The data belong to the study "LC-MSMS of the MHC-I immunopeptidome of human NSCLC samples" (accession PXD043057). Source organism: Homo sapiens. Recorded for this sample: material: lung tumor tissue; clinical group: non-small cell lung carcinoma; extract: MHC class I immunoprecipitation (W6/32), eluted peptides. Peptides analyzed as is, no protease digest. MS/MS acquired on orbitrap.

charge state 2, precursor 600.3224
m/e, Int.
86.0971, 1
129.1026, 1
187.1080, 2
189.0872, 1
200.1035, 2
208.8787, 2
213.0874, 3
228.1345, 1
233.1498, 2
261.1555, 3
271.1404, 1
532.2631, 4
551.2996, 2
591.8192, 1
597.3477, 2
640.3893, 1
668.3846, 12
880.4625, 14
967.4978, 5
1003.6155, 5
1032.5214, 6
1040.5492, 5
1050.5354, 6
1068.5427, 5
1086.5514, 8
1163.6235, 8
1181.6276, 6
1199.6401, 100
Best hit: RPQSKAPDSTL
Estimated confidence: 99%
Chemical formula: C50H86N16O18 | Mass error: -0.3 ppm | Matched intensity: 75% | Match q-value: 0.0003 | Measured neutral mass: 1198.630 Da
Matched peaks: parent 1199.6401; b_8 880.4625; b_6 668.3846; b_10-H2O 1050.5354; b_9 967.4978; b_10 1068.5427; a_10 1040.5492; y_5 532.2631; b_5 597.3477; y_2 233.1498; imm L/I 86.0971; a_6 640.3893